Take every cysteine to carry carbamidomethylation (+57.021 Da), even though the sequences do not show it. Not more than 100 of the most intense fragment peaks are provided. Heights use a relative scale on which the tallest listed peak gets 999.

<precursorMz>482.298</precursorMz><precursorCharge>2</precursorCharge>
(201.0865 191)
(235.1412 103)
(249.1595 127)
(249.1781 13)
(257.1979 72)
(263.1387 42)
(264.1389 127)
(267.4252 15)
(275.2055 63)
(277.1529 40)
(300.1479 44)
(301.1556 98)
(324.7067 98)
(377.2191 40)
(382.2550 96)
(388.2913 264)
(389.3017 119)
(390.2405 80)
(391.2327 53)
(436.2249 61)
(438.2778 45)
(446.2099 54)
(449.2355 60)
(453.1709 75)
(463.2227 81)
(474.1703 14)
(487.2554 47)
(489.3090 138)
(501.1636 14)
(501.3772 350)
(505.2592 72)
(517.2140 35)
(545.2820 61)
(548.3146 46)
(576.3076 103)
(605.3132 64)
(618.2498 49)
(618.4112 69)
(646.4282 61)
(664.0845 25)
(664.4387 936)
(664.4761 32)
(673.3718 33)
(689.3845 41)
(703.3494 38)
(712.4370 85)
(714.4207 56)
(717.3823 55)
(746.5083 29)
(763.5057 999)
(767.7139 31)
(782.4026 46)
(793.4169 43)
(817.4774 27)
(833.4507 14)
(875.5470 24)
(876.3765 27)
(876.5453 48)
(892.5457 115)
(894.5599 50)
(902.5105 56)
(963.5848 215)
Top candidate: AEVYILKK
Conf.: 99%
Other possibilities: n/a
Modified residues: none
Bonds covered: 7 of 7
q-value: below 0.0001
From protein: Elongation factor Tu (tuf, A5FIJ9)
Neutral mass: 962.581 Da
Fragment annotation: {"y2": 275.21, "y3": 388.29, "y4": 501.38, "y5": 664.44, "y6": 763.51, "y6^2": 382.26, "y7": 892.55, "b2": 201.09, "b4": 463.22, "b5": 576.31, "b6": 689.38, "b7": 817.48, "y2-H2O": 257.20, "precursor": 963.58, "internal VY-CO": 235.14, "internal YI-CO": 249.16, "internal VY": 263.14, "internal YI": 277.15, "internal YIL": 390.24, "internal VYIL": 489.31}

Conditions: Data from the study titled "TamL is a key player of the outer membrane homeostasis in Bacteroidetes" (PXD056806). The biological source of the sample is Flavobacterium johnsoniae. Sample details: medium: CYE medium. Enzymatic digestion was performed using trypsin. Measurements were performed with timsTOF Pro as the instrument.